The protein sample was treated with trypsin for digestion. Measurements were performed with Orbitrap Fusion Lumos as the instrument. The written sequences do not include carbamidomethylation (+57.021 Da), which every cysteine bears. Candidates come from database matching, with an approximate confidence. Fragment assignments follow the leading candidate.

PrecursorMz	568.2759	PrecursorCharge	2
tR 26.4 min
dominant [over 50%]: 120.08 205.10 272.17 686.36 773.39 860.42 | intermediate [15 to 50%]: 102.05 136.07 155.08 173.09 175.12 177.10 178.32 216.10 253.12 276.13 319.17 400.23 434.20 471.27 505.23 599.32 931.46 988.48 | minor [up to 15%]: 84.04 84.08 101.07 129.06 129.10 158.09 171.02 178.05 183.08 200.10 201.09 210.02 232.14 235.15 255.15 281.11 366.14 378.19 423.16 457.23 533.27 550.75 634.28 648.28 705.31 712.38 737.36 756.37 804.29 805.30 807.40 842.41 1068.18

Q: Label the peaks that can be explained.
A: y1+ +R (175.12), y2+ +P (272.17), y3+ +Q (400.23), y4+ +A (471.27), y5+ +Q (599.32), y6+ +S (686.36), y7+ +S (773.39), y8+ +S (860.42), y9+ +A (931.46), y10+ +G (988.48), b2+ +FG (205.10), b3+ +A (276.13), y1-NH3+ (158.09), y2-NH3+ (255.15), y7-NH3+ (756.37), y8-H2O+ (842.41), y9-H2O++ (457.23), a2+ (177.10), internal GA (129.06), internal QA (200.10), internal SQ (216.10), imm Q-NH3 (84.04), imm Q (101.07), imm F (120.08)

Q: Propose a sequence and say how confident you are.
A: FGASSSQAQPR
How sure: firm

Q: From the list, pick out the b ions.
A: b2 and b3.

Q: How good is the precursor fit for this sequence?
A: The mass error is -4.0 ppm, as the calculated m/z is 568.2782.